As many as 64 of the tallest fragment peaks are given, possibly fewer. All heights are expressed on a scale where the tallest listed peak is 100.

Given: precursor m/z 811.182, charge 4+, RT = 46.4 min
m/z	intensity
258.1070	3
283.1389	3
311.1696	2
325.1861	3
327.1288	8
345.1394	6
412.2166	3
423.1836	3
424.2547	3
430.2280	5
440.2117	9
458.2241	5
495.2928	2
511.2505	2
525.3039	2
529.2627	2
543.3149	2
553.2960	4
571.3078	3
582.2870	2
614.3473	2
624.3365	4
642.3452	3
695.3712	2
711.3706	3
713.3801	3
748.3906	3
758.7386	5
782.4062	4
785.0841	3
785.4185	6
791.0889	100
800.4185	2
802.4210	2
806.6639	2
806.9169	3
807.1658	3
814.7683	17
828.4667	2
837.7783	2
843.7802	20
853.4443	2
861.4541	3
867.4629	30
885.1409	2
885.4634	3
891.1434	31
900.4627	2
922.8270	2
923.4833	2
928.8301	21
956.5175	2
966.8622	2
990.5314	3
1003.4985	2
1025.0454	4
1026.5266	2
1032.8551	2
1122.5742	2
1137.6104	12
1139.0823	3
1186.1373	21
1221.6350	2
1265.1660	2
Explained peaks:
y10 990.5314
y19²⁺ 956.5175
y20²⁺ 1025.0454
y22²⁺ 1137.6104
y22³⁺ 758.7386
y23²⁺ 1186.1373
y23³⁺ 791.0889
y24²⁺ 1221.6350
y24³⁺ 814.7683
y25²⁺ 1265.1660
y25³⁺ 843.7802
y26³⁺ 867.4629
y27³⁺ 891.1434
y28³⁺ 928.8301
b3 258.1070
b4 345.1394
b5 458.2241
b6 571.3078
b7 642.3452
b8 713.3801
b9 800.4185
y8-H2O 828.4667
y11-H2O²⁺ 543.3149
b4-H2O 327.1288
b5-H2O 440.2117
b6-H2O 553.2960
b7-H2O 624.3365
b8-H2O 695.3712
b9-H2O 782.4062
b10-H2O 853.4443
a5 430.2280
a7 614.3473
precursor-NH3⁴⁺ 806.9169
internal PGAV 325.1861
precursor-NH3⁴⁺ 13C 807.1658
Ranked matches:
  GAESILAASAPPQHQERPGAVAIGSVRGQTTGK: 0.90
Calculated mass: 3240.6963 Da
Observed mass: 3240.699 Da
Order not shown by the fragments: G1-E3, P12-Q13, Q15-I23, G24-K33

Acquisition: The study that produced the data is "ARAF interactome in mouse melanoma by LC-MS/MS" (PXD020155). The analysed material came from Mus musculus. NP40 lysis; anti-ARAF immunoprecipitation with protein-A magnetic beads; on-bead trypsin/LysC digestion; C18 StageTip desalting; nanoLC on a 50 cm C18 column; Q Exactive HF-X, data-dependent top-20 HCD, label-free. Recorded for this sample: strain: NRAS-mutated mouse melanoma cells; material: cultured melanoma cells; medium: HAM F-12 with 10% fetal bovine serum; extract: anti-ARAF immunoprecipitation, on-bead tryptic digest. The digest was prepared with trypsin. Spectra were acquired by HCD fragmentation; the instrument was Q Exactive HF-X.